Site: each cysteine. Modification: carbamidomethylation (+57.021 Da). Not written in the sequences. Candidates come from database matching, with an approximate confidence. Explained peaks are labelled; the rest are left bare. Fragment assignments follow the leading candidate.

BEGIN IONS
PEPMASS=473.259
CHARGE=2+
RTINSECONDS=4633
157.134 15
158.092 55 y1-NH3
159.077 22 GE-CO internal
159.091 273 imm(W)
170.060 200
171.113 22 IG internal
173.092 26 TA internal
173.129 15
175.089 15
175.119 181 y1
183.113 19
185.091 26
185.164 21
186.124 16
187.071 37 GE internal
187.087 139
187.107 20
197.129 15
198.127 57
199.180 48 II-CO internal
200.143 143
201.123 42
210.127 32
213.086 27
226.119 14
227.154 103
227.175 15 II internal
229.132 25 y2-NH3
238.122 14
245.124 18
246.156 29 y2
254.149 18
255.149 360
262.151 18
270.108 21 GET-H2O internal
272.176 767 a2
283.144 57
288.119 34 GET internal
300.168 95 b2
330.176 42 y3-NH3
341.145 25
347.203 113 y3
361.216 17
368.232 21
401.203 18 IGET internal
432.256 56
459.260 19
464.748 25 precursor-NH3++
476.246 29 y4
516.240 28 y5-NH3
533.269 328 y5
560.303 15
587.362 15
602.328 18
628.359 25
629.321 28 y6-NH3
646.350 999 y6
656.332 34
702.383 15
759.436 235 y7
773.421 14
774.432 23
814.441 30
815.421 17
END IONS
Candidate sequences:
  WIIGETAR (0.99)
Modified residues: none | Calculated monoisotopic mass: 944.5080 Da | Explained intensity: 67% | Bonds covered: 7 of 7 | Protein: Valine--tRNA ligase (valS, Q5LP30) | Position in protein: 749-756 | Protein's organism: Ruegeria pomeroyi | Neutral mass: 944.503 Da | Residues whose order the peaks leave open: none

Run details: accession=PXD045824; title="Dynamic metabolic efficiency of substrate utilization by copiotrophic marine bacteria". The study covers Alteromonas macleodii and Ruegeria pomeroyi DSS-3. Sample details: strain: DSS-3; material: cells; medium: acetate. The peptides result from digestion with trypsin. For these measurements the instrument was Orbitrap Fusion.